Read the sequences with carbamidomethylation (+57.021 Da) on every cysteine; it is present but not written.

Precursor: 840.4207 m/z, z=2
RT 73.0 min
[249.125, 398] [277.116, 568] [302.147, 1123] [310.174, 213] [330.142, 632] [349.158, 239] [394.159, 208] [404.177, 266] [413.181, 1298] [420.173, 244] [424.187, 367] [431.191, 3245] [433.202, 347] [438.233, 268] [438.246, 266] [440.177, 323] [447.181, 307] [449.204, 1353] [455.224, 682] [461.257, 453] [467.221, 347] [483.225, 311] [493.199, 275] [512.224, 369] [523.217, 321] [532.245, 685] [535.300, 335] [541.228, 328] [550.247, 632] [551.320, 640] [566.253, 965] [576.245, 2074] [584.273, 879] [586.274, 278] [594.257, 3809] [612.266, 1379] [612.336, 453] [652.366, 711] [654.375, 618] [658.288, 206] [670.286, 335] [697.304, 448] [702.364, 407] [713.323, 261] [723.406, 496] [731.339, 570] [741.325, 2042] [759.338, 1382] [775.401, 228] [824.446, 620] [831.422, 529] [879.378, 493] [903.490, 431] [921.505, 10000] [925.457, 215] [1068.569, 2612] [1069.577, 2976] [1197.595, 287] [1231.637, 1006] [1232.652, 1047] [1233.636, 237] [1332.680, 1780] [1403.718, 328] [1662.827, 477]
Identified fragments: 310.174 = y2, 438.233 = y3, 551.320 = y4, 652.366 = y5, 723.406 = y6, 824.446 = y7, 921.505 = y8, 461.257 = y8^2, 1068.569 = y9, 1231.637 = y10, 1332.680 = y11, 1403.718 = y12, 702.364 = y12^2, 277.116 = b2, 449.204 = b4, 612.266 = b5, 759.338 = b6, 903.490 = y8-18, 330.142 = b3-18, 431.191 = b4-18, 594.257 = b5-18, 741.325 = b6-18, 249.125 = a2, 584.273 = a5, 731.339 = a6, 831.422 = precursor-18^2, 483.225 = int(FATY), 612.336 = int(PTATLQ), 1069.577 = y9 13C
Ranking:
1. EFATYFPTATLQYK [0.99]
Modifications: none
Calculated mass: 1678.8243 Da
Mass error: +1.5 ppm
Explained intensity: 70%
Taxon: Flavobacterium johnsoniae
Order not shown by the fragments: E1-F2, Y13-K14

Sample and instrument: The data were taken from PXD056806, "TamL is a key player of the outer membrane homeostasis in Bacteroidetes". Organism(s): Flavobacterium johnsoniae. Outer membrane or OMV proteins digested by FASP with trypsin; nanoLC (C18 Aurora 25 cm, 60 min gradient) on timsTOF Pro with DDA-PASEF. Sample conditions: medium: CYE medium. Cleaved with trypsin. The mass spectrometer was timsTOF Pro.